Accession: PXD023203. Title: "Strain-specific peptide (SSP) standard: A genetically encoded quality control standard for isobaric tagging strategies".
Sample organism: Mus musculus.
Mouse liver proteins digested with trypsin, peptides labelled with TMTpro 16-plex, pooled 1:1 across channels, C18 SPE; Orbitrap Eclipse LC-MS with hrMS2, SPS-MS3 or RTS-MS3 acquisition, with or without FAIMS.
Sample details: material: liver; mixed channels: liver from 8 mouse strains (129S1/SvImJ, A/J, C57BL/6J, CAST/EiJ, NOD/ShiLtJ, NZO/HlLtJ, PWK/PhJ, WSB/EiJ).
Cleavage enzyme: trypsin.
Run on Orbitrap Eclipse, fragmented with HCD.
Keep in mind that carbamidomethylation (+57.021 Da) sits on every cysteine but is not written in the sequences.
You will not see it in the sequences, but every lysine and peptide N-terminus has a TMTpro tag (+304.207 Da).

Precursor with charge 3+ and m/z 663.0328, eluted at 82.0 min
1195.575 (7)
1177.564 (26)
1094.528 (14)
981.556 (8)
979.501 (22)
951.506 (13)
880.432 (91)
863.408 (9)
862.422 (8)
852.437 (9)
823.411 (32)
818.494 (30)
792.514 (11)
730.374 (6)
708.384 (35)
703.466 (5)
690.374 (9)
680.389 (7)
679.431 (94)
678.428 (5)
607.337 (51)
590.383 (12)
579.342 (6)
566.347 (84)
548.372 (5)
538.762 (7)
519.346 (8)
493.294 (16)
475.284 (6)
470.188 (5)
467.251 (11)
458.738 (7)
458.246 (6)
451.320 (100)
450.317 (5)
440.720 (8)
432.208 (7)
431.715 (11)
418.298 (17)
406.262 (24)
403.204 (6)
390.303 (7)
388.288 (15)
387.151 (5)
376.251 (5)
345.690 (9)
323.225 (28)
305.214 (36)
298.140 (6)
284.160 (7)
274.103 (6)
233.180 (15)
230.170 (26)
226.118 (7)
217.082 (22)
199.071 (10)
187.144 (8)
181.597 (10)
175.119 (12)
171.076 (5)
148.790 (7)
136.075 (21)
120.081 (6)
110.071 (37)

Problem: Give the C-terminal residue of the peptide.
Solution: Lysine, symbol K.

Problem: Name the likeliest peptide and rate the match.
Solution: TSNTN(+0.98)GVDTILDK, probability 0.99

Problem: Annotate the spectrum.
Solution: 199.071 int TN(+0.98)-H2O, 217.082 int TN(+0.98), 274.103 int TN(+0.98)G, 305.214 intact tag, 387.151 int N(+0.98)GVD, 406.262 b1, 451.320 y1, 475.284 b2-H2O, 493.294 b2, 566.347 y2, 579.342 a3, 607.337 b3, 679.431 y3, 680.389 a4, 690.374 b4-H2O, 708.384 b4, 792.514 y4, 823.411 b5, 852.437 a6, 862.422 b6-H2O, 863.408 b6-NH3, 880.432 b6, 951.506 a7, 979.501 b7, 1094.528 b8, 1177.564 b9-H2O, 1195.575 b9